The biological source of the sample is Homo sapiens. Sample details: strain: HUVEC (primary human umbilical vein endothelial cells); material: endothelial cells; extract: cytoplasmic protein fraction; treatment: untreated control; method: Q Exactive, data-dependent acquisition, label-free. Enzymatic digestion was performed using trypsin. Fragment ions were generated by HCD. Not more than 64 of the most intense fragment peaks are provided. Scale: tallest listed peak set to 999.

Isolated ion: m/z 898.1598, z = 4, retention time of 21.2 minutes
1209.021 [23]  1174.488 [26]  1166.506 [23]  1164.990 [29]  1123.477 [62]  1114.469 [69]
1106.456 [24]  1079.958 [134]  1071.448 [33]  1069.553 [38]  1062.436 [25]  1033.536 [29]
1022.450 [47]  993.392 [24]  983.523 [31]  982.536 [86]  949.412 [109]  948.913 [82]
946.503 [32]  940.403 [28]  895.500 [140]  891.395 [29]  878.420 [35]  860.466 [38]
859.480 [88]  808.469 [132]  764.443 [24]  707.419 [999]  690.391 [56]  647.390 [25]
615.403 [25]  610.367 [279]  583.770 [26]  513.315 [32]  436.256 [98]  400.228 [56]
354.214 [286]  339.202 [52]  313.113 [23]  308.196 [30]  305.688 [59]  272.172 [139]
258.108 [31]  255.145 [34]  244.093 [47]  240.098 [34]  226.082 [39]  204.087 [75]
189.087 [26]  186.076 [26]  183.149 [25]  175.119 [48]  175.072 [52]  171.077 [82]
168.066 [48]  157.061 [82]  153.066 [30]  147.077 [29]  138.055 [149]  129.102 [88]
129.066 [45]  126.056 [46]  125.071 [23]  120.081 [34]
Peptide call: KLNSSSSSSSNSSNEREDFDSTSSSSSTPPLQPR
Probability correct: 0.99
Not ruled out: none
Precursor mass error: +1.5 ppm
Explained intensity: 77%
Bonds covered: 17 of 33
Taxon: Homo sapiens
Measured neutral mass: 3588.610 Da
Order not fixed by the main ion series: K1-S9, S10-S12, S13-E17, T22-S24
Matched peaks:
  707.419 y6
  354.214 y6++
  610.367 y5
  895.500 y8
  272.172 y2
  1079.958 b20++
  808.469 y7
  949.412 b18++ iso1
  436.256 internal PPLQ
  982.536 y9
  948.913 b18++
  171.077 internal ST-H2O
  157.061 internal SS-H2O
  1114.469 b21-H2O++
  1123.477 b21++
  305.688 y5++
  400.228 y3
  690.391 y6-NH3
  339.202 b3-NH3
  175.072 internal SS
  175.119 y1
  244.093 internal NE
  1022.450 b19++
  226.082 internal NE-H2O
  1069.553 y10
  878.420 b9
  255.145 y2-NH3
  120.081 immonium F
  1071.448 b20-NH3++
  513.315 y4
  308.196 internal PPL
  891.395 b17++
  1164.990 b22-H2O++
  147.077 internal SS-CO
  940.403 b18-NH3++
  583.770 b12++
  189.087 internal ST